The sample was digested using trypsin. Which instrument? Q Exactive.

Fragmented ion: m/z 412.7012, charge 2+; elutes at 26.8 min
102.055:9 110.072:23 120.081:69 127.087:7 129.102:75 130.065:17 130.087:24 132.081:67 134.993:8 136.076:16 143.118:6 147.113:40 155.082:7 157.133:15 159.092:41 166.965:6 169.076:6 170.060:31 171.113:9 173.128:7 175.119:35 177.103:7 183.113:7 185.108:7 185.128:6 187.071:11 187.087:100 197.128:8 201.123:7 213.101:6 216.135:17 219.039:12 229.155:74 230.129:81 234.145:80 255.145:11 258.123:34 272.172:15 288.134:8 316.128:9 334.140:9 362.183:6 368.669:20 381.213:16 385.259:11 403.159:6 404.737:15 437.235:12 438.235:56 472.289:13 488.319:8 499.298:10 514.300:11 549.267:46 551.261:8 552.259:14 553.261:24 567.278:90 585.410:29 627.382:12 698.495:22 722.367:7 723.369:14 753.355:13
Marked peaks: y1 at 147.113, y2 at 234.145, y3 at 381.213, y4 at 438.235, y5 at 567.278, y6 at 753.355, b2 at 258.123, y1-H2O at 129.102, y1-NH3 at 130.087, y2-H2O at 216.135, y5-H2O at 549.267, y6-NH3(2+) at 368.669, a2 at 230.129, int(EG) at 187.071, int(WE-CO) at 288.134, int(WE) at 316.128, int(EGF) at 334.140, E immonium at 102.055, F immonium at 120.081, W immonium at 159.092
Top hit: AWEGFSK (0.99)
PTMs: none; Elemental formula: C39H53N9O11; Calculated mass: 823.3865 Da; Precursor mass error: +1.7 ppm; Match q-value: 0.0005; Neutral mass: 823.388 Da; Residues whose order the peaks leave open: none